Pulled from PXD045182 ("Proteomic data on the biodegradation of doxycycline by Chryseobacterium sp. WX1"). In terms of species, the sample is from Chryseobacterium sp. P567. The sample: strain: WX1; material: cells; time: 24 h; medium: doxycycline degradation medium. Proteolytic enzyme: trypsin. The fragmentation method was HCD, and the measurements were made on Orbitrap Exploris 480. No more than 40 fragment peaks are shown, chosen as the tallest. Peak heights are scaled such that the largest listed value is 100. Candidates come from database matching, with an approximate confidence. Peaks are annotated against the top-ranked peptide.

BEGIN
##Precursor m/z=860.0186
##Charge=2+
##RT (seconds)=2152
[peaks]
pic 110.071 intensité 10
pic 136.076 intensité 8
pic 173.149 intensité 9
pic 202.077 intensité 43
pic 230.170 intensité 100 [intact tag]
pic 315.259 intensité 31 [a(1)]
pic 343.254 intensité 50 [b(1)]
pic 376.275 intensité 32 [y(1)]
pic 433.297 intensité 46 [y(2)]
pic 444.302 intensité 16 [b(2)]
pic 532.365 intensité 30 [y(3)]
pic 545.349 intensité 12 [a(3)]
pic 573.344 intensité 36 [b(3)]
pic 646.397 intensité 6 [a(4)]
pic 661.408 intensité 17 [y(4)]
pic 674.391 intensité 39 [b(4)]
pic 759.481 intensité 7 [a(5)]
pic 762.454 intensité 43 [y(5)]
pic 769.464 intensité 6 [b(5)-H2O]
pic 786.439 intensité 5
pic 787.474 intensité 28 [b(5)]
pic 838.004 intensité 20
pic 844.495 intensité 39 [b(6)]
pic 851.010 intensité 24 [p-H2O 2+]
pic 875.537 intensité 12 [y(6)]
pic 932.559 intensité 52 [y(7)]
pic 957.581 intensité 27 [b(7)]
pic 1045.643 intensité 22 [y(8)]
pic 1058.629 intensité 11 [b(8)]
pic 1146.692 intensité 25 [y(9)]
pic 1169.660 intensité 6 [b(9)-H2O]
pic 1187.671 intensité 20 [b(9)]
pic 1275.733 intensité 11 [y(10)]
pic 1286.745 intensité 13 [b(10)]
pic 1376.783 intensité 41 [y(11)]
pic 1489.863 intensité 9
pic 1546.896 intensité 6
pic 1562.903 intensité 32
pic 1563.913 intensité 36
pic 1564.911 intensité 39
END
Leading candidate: (+229.16)-ITETLGITEVGK(+229.16) (0.99)
Modified residues: a TMT 6/10/11-plex tag on the N-terminus and a TMT 6/10/11-plex tag on K12; Formula: C71[13C]8H137N15[15N]2O24; Calculated monoisotopic mass: 1718.0231 Da; Precursor mass error: -0.3 ppm; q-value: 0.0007; Source protein: T9SS type A sorting domain-containing protein (EU348_08870, A0A411DLN1); Precursor neutral mass: 1718.023 Da